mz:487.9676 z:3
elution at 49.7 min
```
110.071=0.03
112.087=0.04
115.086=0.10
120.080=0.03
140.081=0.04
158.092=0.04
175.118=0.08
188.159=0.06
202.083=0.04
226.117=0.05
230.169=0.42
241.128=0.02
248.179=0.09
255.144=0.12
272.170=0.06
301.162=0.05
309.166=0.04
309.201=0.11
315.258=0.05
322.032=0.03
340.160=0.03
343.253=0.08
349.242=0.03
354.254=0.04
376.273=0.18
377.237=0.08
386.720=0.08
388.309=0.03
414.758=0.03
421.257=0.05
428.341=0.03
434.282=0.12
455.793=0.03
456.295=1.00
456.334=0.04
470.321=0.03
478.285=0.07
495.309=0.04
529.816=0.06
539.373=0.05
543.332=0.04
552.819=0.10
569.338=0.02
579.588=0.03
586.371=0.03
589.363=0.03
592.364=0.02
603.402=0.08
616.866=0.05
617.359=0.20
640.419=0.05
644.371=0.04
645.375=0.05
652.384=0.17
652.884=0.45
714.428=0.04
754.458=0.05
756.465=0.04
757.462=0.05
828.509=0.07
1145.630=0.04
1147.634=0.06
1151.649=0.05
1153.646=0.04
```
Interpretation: [TMT6plex]-FTRPQNLK[TMT6plex] (99%)
Modified residues: a TMT 6/10/11-plex tag on the N-terminus and a TMT 6/10/11-plex tag on K8; Formula: C61[13C]8H114N16[15N]2O16; Precursor error: -4.1 ppm; Explained intensity: 25%; Measured neutral mass: 1460.881 Da; Order not shown by the fragments: P4-Q5, N6-L7
Annotated peaks: 112.087 imm R-NH3; 120.080 imm F; 230.169 whole tag; 349.242 a(1); 376.273 y(1); 377.237 b(1); 414.758 y(5)^2; 478.285 b(2); 543.332 y(7)^2; 586.371 y(3)-NH3; 603.402 y(3); 617.359 b(3)-NH3; 714.428 y(4)-NH3; 828.509 y(5)

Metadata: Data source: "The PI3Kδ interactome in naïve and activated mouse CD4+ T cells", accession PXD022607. The sample under study is from Mus musculus. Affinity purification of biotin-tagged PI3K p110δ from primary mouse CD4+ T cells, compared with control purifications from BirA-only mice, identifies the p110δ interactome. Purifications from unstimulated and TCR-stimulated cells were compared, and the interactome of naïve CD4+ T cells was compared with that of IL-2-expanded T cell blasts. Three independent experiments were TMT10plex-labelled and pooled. Conditions of this sample: material: CD4+ T cell blasts; extract: streptavidin affinity purification; mixed: p110δ-AviTag vs control pull-down, unstimulated vs TCR-stimulated. Cleaved with trypsin. Instrument = Q Exactive Plus; fragmentation = HCD.